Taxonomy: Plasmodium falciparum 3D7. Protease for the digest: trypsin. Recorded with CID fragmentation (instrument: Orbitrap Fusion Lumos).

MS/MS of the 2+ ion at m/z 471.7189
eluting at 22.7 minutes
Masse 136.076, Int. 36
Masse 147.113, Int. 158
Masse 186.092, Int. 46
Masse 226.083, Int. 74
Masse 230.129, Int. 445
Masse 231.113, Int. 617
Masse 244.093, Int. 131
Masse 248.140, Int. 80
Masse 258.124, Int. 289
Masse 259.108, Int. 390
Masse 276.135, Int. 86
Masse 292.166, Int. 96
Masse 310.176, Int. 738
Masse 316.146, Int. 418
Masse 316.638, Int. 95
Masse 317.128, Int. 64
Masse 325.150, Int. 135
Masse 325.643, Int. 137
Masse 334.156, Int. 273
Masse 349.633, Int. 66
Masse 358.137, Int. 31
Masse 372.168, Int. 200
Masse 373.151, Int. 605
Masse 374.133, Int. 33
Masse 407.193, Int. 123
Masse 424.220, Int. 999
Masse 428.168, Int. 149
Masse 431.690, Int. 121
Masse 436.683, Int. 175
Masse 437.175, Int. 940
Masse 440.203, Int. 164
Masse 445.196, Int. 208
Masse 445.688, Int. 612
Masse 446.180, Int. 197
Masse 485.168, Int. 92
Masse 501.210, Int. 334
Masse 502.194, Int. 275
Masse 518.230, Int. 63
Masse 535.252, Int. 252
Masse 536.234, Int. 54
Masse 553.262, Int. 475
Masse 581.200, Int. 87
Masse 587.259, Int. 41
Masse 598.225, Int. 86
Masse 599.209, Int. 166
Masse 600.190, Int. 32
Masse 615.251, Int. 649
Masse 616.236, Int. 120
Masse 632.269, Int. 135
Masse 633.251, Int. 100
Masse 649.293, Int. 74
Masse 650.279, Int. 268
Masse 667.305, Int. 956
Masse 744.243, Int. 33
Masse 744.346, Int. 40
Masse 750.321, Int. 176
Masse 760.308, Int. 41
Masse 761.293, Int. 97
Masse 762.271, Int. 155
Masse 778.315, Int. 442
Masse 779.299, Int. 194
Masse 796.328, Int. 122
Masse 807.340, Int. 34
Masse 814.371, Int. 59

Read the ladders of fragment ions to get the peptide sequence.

The precursor sits at m/z 471.7189 with charge 2+, so the neutral mass is 941.423 Da.

y series, C-terminal end first, starting from the mass of water plus a proton (19.018):
y1 147.113: +128.095 = K
y2 310.176: +163.063 = Y
y3 424.220: +114.044 = N
y4 553.262: +129.042 = E
y5 667.305: +114.043 = N
y6 814.371: +147.066 = F
Interval from the last y ion to the full peptide (MH+): 128.06 = Q

Start at 1.007 (a proton) and follow the b series from the N-terminus:
b2 276.135: +275.128 = a gap that may be F + Q, or K + M(+15.99) (this step gives no order)
b(n) 796.328: +520.193 = a stretch that the mass alone does not identify
Last b ion to whole peptide (MH+, less water): 128.09 = K

The match is QFNENYK (calculated mass 941.424 Da).

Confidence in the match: confident
Peaks accounted for: 136.076 [imm(Y)]; 147.113 [y1]; 226.083 [int(NE-H2O)]; 244.093 [int(NE)]; 248.140 [a2]; 258.124 [b2-H2O]; 259.108 [b2-NH3]; 276.135 [b2]; 292.166 [y2-H2O]; 310.176 [y2]; 325.150 [y5-H2O++]; 325.643 [y5-NH3++]; 334.156 [y5++]; 358.137 [int(NEN)]; 372.168 [b3-H2O]; 373.151 [b3-NH3]; 407.193 [y3-NH3]; 424.220 [y3]; 501.210 [b4-H2O]; 502.194 [b4-NH3]; 535.252 [y4-H2O]; 536.234 [y4-NH3]; 553.262 [y4]; 615.251 [b5-H2O]; 616.236 [b5-NH3]; 649.293 [y5-H2O]; 650.279 [y5-NH3]; 667.305 [y5]; 778.315 [b6-H2O]; 779.299 [b6-NH3]; 796.328 [b6]; 814.371 [y6]